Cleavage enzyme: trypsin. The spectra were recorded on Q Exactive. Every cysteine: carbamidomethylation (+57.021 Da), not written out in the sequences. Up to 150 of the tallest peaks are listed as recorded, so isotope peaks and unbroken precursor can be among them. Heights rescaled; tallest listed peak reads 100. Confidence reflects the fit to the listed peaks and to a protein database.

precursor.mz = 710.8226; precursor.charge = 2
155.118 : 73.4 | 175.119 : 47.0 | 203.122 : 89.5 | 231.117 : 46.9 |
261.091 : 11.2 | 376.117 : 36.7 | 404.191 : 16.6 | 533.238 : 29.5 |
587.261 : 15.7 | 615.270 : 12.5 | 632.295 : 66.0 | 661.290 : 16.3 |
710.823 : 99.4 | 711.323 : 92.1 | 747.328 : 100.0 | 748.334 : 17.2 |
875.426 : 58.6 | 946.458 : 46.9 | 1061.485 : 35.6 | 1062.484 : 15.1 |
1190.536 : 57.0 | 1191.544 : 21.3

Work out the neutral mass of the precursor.
Using (m/z − 1.00728) × 2, the mass is 1419.631 Da.

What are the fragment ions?
175.119,y1
404.191,y3
533.238,y4
632.295,y5
747.328,y6
875.426,y7
946.458,y8
1061.485,y9
1190.536,y10
661.290,y11(2+)
231.117,b2
615.270,y5-17
587.261,y10-17(2+)
203.122,a2
710.823,p(2+)
261.091,internal ME
376.117,internal MED
711.323,p(2+) isotope
748.334,y6 isotope
1062.484,y9 isotope
1191.544,y10 isotope

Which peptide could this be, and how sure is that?
VMEDAKN(deam)VENDR
Assignment confidence: 0.99
Other contenders: none

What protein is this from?
2-oxoacid:ferredoxin oxidoreductase, beta subunit (forB, A0A0K2G8D4, Nitrospira moscoviensis), residues 250 to 261 (not unique: other genes encoding it, 2).